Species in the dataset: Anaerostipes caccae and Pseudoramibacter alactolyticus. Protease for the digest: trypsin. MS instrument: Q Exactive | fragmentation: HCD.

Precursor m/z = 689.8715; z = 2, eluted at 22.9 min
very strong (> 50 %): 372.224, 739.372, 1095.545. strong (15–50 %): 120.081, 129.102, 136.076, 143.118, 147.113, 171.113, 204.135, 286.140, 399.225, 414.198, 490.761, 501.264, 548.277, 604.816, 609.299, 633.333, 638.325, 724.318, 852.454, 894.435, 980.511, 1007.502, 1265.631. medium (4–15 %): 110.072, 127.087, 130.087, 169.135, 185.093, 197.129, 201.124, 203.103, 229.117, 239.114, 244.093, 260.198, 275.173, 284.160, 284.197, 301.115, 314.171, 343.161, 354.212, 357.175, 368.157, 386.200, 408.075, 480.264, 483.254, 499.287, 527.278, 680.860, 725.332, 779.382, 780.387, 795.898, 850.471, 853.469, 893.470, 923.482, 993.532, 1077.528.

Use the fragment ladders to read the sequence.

The neutral mass calculated from the precursor m/z 689.8715 and charge 2+ is 1377.728 Da.

y ions read from the C-terminal end; the starting point is water plus a proton (19.018):
y1 147.113: +128.095 = K
y2 204.135: +57.022 = G
y3 275.173: +71.038 = A
y4 372.224: +97.051 = P
y5 501.264: +129.040 = E
y6 638.325: +137.061 = H
y7 739.372: +101.047 = T
y8 852.454: +113.082 = L/I
y9 923.482: +71.028 = A
y10 980.511: +57.029 = G
y11 1095.545: +115.034 = D
y13 1265.631: +170.086 = possibly A + V, or G + L/I
Remainder from the last y ion to MH+: 113.10 = L/I

With a proton (1.007) as the starting point, the b ladder from the N-terminus reads:
b2 171.113: +170.106 = possibly A + V, or G + L/I
b3 284.197: +113.084 = L/I
b4 399.225: +115.028 = D
b ion 527.278: +128.053 = possibly Q, or A + G
b ion 1007.502: +480.224 = an unread stretch

b 171.113 plus y 1265.631 differs from the neutral mass plus two protons by 57.00 = G

IGIDGALTHEPAGK, calculated mass 1377.725 Da, is the peptide that was matched. These steps cannot tell L from I.

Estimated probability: 99%
Interpreted peaks: 110.072 [imm. H] | 129.102 [y1-H2O] | 130.087 [y1-NH3] | 143.118 [a2] | 147.113 [y1] | 171.113 [b2] | 201.124 [ID-CO internal] | 204.135 [y2] | 229.117 [ID internal] | 239.114 [TH internal] | 244.093 [DGA internal] | 275.173 [y3] | 284.197 [b3] | 286.140 [GID internal] | 343.161 [GIDG internal] | 354.212 [y4-H2O] | 357.175 [IDGA internal] | 368.157 [THE internal] | 372.224 [y4] | 399.225 [b4] | 483.254 [y5-H2O] | 490.761 [y10^2] | 499.287 [a6] | 501.264 [y5] | 527.278 [b6] | 548.277 [y11^2] | 604.816 [y12^2] | 633.333 [y13^2] | 638.325 [y6] | 680.860 [p-H2O^2] | 739.372 [y7] | 852.454 [y8] | 923.482 [y9] | 980.511 [y10] | 1007.502 [b10] | 1077.528 [y11-H2O] | 1095.545 [y11] | 1265.631 [y13]